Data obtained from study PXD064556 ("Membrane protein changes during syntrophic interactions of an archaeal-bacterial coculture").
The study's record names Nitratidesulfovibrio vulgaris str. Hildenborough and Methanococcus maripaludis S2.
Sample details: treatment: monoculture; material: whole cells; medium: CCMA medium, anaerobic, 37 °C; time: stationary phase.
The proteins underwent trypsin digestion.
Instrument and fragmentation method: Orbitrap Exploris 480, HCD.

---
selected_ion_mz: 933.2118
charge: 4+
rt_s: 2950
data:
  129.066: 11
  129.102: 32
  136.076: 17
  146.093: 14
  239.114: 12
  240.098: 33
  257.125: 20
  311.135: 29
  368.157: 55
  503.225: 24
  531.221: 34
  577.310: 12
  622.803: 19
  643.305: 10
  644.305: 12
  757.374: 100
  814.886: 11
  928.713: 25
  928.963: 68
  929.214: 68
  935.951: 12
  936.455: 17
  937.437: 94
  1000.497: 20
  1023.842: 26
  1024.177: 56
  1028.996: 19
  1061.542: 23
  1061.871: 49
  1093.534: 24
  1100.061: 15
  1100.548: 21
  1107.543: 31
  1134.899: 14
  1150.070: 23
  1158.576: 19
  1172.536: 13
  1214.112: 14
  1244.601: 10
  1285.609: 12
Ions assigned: y7 (937.437), y9 +GI (1107.543), y10 +H (1244.601), y10++ (622.803), y13++ +PAT (757.374), y14++ +D (814.886), y16++ +LE (935.951), y18++ +SV (1028.996), y20++ +IE (1150.070), y21++ +K (1214.112), y27+++ (1023.842), y28+++ +L (1061.542), y30+++ +GY (1134.899), y31+++ +A (1158.576), b2 +QQ (257.125), b2-H2O (239.114), b2-NH3 (240.098), b3-NH3 (311.135), b4-NH3 (368.157), b5-NH3 (531.221), b6-NH3 (644.305), b11-H2O (1172.536), b12-H2O (1285.609), b20-NH3++ (1100.548), p-H2O++++ (928.713), p-NH3++++ (928.963), int(AG) (129.066), int(PATHGI) (577.310), Y immonium (136.076), p-NH3++++ iso1 (929.214), y16++ iso1 (936.455), y27+++ iso1 (1024.177), y28+++ iso1 (1061.871)
Leading candidate: QQAGYLADEDVLKIESVLEDPATHGIPSWMFNR
Conf.: 0.90
Modified residues: none; Theoretical neutral mass: 3728.8145 Da; Error: +1.0 ppm; Share of listed intensity explained: 87%; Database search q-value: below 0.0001; From protein: Small ribosomal subunit protein uS13 (rps13, Q6LXN1); Residues: 51-83; Taxon: Methanococcus maripaludis; Measured neutral mass: 3728.818 Da